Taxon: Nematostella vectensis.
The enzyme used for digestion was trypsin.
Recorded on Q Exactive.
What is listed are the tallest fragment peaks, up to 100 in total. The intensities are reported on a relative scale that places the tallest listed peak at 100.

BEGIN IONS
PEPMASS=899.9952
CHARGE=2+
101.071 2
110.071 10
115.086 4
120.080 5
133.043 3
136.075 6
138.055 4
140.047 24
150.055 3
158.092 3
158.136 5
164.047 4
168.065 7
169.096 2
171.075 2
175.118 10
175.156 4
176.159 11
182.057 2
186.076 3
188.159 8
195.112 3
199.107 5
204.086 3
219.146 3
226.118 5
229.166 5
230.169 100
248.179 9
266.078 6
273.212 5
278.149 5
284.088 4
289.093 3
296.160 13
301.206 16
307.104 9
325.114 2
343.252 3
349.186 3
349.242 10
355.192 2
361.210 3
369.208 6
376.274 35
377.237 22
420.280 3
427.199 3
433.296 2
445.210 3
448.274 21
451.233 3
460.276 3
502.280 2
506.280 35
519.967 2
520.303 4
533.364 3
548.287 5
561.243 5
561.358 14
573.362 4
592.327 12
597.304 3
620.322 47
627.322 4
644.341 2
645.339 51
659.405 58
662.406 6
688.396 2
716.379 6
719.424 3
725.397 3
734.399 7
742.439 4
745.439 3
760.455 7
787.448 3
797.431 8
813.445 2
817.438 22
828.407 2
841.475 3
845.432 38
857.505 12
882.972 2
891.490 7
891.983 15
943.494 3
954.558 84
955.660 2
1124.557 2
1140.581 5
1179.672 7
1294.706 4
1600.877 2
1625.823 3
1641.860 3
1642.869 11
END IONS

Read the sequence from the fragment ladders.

The neutral mass is 1797.976 Da for the 2+ precursor at m/z 899.9952.

Series: y; read from: C-terminus; start: water plus a proton (19.018):
y1 376.274: +357.256 = K(+229.16)
y3 659.405: +283.131 = a gap consistent with P + W
y4 760.455: +101.050 = T
y5 857.505: +97.050 = P
y6 954.558: +97.053 = P
y8 1179.672: +225.114 = a gap consistent with P + Q
Whole peptide (MH+) minus the last y ion: 619.31 = an unresolved gap

The b series is read from the N-terminus and starts from a proton (1.007):
b1 377.237: +376.230 = F with the terminal +229.16
b2 506.280: +129.043 = E
b3 620.322: +114.042 = N
b5 845.432: +225.110 = a gap consistent with P + Q
b ion 1140.581: +295.149 = an unresolved gap
From: last b ion; to: whole peptide (MH+ - H2O); difference: 640.39 = an unresolved gap

Result: [TMT6plex]-FEN[225.110 Da]PPT[283.131 Da]K[TMT6plex], incomplete where a mass is shown.

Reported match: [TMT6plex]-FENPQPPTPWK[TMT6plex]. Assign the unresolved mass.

225.110: PQ, 225.111 by calculation
283.131: PW, 283.132 by calculation
Peptide mass: 1797.982 Da (calculated).

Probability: 0.99
Assignments:
101.071 → imm. Q
120.080 → imm. F
230.169 → cleaved tag
278.149 → int(PPT-H2O)
296.160 → int(PPT)
349.242 → a1
376.274 → y1
377.237 → b1
506.280 → b2
592.327 → a3
620.322 → b3
659.405 → y3
742.439 → y4-H2O
760.455 → y4
817.438 → a5
828.407 → b5-NH3
845.432 → b5
857.505 → y5
891.490 → p-NH3++
954.558 → y6
1140.581 → b8
1179.672 → y8